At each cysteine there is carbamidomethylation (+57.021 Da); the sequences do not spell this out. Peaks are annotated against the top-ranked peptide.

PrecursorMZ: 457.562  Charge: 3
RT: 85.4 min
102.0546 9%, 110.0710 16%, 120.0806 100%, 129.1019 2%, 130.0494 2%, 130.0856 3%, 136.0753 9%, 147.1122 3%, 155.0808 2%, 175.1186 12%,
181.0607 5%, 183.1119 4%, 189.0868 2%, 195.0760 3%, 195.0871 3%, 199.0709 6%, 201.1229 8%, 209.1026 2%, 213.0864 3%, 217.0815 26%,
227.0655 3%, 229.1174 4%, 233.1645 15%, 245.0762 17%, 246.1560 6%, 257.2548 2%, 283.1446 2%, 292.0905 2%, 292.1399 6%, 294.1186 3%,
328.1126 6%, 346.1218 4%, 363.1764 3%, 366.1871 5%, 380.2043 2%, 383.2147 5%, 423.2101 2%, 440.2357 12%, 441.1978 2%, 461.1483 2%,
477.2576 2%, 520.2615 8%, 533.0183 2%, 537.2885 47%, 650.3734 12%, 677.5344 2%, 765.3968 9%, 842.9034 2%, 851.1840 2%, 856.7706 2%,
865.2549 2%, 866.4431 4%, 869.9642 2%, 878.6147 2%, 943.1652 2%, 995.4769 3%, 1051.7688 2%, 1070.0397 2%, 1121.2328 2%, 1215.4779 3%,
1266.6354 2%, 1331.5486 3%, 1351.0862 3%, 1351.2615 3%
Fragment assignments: 120.0806 [imm. F] | 537.2885 [y5] | 217.0815 [internal-TD] | 245.0762 [internal-DE] | 110.0710 [imm. H] | 233.1645 [a2] | 175.1186 [y1] | 440.2357 [y4] | 650.3734 [y6] | 765.3968 [y7] | 102.0546 [imm. E] | 520.2615 [y5-NH3] | 201.1229 [internal-LD-CO] | 292.1399 [internal-PGH] | 328.1126 [internal-DET-H2O] | 199.0709 [internal-TD-H2O] | 246.1560 [y2] | 366.1871 [y3-NH3] | 383.2147 [y3] | 866.4431 [y8] | 229.1174 [internal-LD] | 346.1218 [internal-DET] | 363.1764 [internal-PGHA] | 195.0871 [internal-GH] | 227.0655 [internal-DE-H2O] | 423.2101 [y4-NH3] | 155.0808 [internal-PG] | 209.1026 [internal-HA] | 461.1483 [internal-DETD] | 189.0868 [internal-TD-CO]
Suggested sequence: FLDETDLPGHAR - firm
Mods: none | Bonds covered: 8 of 11 | Neutral mass: 1369.664 Da | Stretches of unproven order: F1-E4

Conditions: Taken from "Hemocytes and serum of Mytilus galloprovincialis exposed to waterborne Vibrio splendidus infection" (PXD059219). Species: Mytilus galloprovincialis. Sample conditions: run type: fraction series; material: hemocytes; tmt mix: 5 control and 5 Vibrio splendidus infected pools; fraction: high pH fraction 1. Protein digestion was performed with trypsin. Note that the instrument was LTQ Orbitrap Elite.